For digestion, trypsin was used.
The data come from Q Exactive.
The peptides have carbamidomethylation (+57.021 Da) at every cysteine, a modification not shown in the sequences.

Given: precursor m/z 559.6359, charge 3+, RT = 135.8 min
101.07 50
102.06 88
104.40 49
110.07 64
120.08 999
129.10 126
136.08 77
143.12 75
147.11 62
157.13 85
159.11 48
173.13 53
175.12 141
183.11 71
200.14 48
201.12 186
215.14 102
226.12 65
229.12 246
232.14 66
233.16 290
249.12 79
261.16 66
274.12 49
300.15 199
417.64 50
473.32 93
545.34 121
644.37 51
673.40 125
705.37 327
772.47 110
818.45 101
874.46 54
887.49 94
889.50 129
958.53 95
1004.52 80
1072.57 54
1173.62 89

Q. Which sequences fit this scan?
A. LFGSVTNADVAEGLRK (almost certain)

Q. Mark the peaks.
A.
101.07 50 ?
102.06 88 Imm-E
104.40 49 ?
110.07 64 ?
120.08 999 Imm-F
129.10 126 y1-H2O
136.08 77 ?
143.12 75 ?
147.11 62 y1
157.13 85 ?
159.11 48 ?
173.13 53 internal VT-CO
175.12 141 ?
183.11 71 internal VT-H2O
200.14 48 y3-NH3^2+
201.12 186 internal VT
215.14 102 ?
226.12 65 ?
229.12 246 ?
232.14 66 ?
233.16 290 a2
249.12 79 ?
261.16 66 b2
274.12 49 ?
300.15 199 internal VAE
417.64 50 ?
473.32 93 y4
545.34 121 ?
644.37 51 ?
673.40 125 y6
705.37 327 ?
772.47 110 y7
818.45 101 ?
874.46 54 ?
887.49 94 y8
889.50 129 ?
958.53 95 y9
1004.52 80 b10
1072.57 54 y10
1173.62 89 y11

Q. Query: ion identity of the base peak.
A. m/z 120.08 is assigned as Imm-F, that is, the immonium ion of phenylalanine.